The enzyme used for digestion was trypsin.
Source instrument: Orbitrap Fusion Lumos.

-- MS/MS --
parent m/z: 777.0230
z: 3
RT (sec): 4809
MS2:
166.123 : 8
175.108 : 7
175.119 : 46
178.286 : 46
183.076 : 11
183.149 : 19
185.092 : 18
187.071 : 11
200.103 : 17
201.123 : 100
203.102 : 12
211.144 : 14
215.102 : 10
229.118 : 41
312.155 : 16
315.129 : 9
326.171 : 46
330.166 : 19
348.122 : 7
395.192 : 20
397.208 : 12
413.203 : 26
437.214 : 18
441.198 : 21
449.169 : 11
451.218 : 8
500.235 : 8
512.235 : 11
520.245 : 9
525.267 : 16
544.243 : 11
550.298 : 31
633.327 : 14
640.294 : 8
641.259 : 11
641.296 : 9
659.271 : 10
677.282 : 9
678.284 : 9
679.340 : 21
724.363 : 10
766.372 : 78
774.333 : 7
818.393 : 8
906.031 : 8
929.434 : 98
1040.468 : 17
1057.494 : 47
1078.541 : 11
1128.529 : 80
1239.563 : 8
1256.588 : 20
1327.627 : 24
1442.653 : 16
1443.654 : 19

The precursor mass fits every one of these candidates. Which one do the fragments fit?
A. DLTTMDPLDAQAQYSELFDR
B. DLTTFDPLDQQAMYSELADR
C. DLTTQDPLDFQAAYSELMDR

Answer: A

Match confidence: confident
Peaks accounted for:
  175.11 internal TT-CO
  175.12 y1
  183.15 internal PL-CO
  185.09 internal TT-H2O
  187.07 internal DA
  200.10 internal AQ
  201.12 a2
  203.10 internal TT
  211.14 internal PL
  229.12 b2
  312.16 b3-H2O
  315.13 internal DAQ
  326.17 internal DPL
  330.17 b3
  348.12 internal TMD
  397.21 internal PLDA
  413.20 b4-H2O
  437.21 y3
  441.20 internal DPLD
  449.17 internal TTMD
  520.25 y8-H2O^2+
  525.27 internal PLDAQ
  544.24 b5-H2O
  550.30 y4
  659.27 b6-H2O
  677.28 b6
  679.34 y5
  766.37 y6
  774.33 b7
  818.39 y14-NH3^2+
  929.43 y7
  1040.47 y8-NH3
  1057.49 y8
  1128.53 y9
  1239.56 y10-NH3
  1256.59 y10
  1327.63 y11
  1442.65 y12
  1443.65 y12 iso1